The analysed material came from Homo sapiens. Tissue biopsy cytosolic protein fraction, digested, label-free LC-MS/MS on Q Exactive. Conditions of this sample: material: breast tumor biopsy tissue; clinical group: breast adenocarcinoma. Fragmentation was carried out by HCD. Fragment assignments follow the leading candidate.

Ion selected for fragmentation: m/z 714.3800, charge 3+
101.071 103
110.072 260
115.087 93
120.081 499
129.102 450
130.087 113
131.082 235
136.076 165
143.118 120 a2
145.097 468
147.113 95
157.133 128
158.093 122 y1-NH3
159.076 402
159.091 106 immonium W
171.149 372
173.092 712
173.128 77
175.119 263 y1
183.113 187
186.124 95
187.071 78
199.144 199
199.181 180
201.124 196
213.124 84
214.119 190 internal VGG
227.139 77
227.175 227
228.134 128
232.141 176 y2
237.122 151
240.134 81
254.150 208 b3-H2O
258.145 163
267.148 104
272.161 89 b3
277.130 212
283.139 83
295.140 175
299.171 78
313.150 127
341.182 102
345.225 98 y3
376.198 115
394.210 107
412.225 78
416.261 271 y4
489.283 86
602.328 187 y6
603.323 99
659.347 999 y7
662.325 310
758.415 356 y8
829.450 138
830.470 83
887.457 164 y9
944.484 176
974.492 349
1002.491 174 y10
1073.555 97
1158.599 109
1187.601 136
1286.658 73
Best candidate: AVTALWGKVNVDEVGGEALGR, probable, 90%
Modified residues: none; Calculated mass: 2140.1277 Da; Explained intensity: 28%; Bonds covered: 10 of 20; From protein: Hemoglobin subunit beta (HBB, P68871); Residues: 11-31; Protein's organism: Homo sapiens; Observed mass: 2140.118 Da